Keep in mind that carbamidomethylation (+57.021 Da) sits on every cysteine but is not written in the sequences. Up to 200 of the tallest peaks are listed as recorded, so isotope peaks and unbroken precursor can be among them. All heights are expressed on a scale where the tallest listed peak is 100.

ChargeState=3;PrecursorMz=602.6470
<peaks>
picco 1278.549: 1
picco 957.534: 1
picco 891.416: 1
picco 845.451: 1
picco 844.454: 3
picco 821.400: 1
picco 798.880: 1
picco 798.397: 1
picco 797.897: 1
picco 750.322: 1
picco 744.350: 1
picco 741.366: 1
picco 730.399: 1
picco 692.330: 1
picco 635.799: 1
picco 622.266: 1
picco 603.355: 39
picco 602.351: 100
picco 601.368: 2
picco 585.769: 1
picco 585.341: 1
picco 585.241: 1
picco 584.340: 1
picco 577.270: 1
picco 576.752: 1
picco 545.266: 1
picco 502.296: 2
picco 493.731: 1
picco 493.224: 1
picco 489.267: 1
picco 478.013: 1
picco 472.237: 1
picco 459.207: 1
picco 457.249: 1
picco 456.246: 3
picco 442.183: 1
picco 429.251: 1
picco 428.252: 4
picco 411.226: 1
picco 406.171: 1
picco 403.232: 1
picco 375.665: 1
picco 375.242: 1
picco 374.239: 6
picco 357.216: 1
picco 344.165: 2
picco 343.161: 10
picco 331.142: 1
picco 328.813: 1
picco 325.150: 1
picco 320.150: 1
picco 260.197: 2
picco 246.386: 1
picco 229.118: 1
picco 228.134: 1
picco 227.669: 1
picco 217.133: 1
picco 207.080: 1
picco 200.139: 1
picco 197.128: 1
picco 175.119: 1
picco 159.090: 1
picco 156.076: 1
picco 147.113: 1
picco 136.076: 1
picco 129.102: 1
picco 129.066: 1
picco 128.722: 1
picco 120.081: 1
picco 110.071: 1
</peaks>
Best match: QAMQYQVLNEVVIDR
Confidence: 0.99
Modifications: none; Monoisotopic mass: 1804.9142 Da; Matched intensity: 15%; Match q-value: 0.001; Neutral mass: 1804.919 Da; Residues the ladder does not order: Q1-M3, E10-V11, I13-D14
Peak annotations: 175.119 [y1+], 403.232 [y3+], 502.296 [y4+], 730.399 [y6+], 844.454 [y7+], 957.534 [y8+], 331.142 [b3+], 459.207 [b4+], 622.266 [b5+], 750.322 [b6+], 584.340 [y5-NH3+], 442.183 [b4-NH3+], 325.150 [int. NEV-H2O], 343.161 [int. NEV], 456.246 [int. VLNE], 136.076 [imm Y], 344.165 [int. NEV isotope], 457.249 [int. VLNE isotope], 845.451 [y7+ isotope]

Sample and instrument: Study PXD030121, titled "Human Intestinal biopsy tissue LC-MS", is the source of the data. Species sampled: Homo sapiens. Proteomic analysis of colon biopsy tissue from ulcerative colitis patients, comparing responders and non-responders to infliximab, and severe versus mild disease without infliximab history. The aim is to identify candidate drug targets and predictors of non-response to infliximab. Proteins were digested with trypsin. Run on Orbitrap Exploris 480, fragmented with HCD.